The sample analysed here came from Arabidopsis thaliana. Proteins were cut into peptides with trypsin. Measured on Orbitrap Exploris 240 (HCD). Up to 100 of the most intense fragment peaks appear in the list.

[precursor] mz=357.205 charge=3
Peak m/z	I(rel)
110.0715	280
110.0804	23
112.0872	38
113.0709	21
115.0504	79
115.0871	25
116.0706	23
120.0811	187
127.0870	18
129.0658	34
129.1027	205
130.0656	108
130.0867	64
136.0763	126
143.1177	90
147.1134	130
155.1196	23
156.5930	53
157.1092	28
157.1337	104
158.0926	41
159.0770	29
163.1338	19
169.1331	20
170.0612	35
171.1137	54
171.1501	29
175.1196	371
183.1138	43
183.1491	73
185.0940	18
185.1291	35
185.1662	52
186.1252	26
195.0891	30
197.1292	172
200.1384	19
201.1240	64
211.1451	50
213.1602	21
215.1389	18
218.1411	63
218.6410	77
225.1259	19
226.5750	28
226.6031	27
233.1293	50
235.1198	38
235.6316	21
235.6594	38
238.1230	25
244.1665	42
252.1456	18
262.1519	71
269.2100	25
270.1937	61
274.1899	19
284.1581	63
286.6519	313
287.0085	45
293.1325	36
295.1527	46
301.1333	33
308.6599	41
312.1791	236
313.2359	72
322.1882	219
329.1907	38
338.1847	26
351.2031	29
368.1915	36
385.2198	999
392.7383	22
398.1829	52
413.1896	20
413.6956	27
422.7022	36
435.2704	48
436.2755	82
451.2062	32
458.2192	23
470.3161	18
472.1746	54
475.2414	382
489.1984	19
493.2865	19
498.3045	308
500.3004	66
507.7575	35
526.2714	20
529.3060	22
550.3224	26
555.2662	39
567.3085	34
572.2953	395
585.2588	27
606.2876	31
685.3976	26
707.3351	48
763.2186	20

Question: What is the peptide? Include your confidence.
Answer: RLDIPYHR, probability 99%

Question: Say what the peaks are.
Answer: 385.2198 -> b(3) | 572.2953 -> y(4) | 475.2414 -> y(3) | 175.1196 -> y(1) | 286.6519 -> y(4)++ | 498.3045 -> b(4) | 110.0715 -> imm H | 312.1791 -> y(2) | 136.0763 -> imm Y | 183.1491 -> internal-IP-CO | 270.1937 -> b(2) | 156.5930 -> y(2)++ | 398.1829 -> internal-PYH | 211.1451 -> internal-IP | 295.1527 -> y(2)-NH3 | 158.0926 -> y(1)-NH3 | 555.2662 -> y(4)-NH3 | 112.0872 -> imm R-NH3 | 368.1915 -> b(3)-NH3 | 351.2031 -> parent-H2O+++ | 157.1092 -> y(1)-H2O | 238.1230 -> y(3)++ | 458.2192 -> y(3)-NH3 | 127.0870 -> b(2)-NH3++